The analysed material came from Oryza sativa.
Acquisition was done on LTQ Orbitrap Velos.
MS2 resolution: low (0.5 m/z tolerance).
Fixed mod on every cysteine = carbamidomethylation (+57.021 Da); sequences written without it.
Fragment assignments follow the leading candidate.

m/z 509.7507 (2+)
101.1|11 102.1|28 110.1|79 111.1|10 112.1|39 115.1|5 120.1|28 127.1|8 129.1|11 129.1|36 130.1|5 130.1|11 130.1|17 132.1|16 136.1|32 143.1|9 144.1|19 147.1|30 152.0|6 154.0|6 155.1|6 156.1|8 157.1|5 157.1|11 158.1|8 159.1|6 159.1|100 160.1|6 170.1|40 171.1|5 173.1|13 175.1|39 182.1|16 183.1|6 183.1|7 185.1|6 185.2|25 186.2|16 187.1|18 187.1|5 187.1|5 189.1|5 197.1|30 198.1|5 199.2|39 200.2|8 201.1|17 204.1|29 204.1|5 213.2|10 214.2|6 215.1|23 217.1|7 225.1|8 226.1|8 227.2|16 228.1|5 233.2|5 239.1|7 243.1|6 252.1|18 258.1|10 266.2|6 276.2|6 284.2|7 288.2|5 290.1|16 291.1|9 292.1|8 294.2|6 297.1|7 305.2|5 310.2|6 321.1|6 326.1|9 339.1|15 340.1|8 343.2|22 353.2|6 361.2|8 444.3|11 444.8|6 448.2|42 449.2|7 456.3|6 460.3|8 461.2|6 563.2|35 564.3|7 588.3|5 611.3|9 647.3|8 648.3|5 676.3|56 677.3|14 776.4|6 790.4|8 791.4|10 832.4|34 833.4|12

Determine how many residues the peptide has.
The peptide is 8 residues long.

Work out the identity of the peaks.
y1 +K (147.1), y3 +TL (361.2), y4 +S (448.2), y5 +D (563.2), y6 +I (676.3), b3 +Y[Phospho]VI (456.3), y1-H2O (129.1), y2-NH3 (243.1), y3-H2O or b2 (343.2), y4 isotope (449.2), y5 isotope (564.3), y6 isotope (677.3)

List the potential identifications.
Y[Phospho]VIDSTLK
Conf.: 98%
Lower-ranked matches: none found

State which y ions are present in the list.
y1, y3, y4, y5 and y6.